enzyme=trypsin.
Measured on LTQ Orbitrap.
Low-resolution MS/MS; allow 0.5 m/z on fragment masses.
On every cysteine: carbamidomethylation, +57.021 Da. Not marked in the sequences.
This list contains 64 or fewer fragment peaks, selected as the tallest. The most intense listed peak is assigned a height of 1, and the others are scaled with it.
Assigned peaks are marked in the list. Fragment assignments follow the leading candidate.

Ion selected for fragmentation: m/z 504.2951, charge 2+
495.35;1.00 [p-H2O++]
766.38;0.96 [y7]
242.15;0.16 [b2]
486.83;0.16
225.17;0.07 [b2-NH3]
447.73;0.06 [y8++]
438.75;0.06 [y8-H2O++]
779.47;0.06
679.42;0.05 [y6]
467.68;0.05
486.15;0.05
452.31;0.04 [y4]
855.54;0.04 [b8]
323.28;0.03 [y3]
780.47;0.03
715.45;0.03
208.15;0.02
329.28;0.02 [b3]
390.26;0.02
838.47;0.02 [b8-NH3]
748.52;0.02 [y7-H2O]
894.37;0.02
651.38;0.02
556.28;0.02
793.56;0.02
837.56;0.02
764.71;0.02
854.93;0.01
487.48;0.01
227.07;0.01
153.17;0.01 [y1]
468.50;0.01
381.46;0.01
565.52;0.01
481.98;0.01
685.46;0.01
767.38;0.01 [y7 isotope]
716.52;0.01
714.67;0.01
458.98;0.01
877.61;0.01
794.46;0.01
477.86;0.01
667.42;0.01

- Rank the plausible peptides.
  LQSNIEAVK[+6.0201] 99%

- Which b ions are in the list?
  b2, b3 and b8.

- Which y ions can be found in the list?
  y1, y3, y4, y6, y7 and y8.

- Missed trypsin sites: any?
  None present.

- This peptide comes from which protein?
  Myoferlin (Myof, Q69ZN7), residues 654 to 662.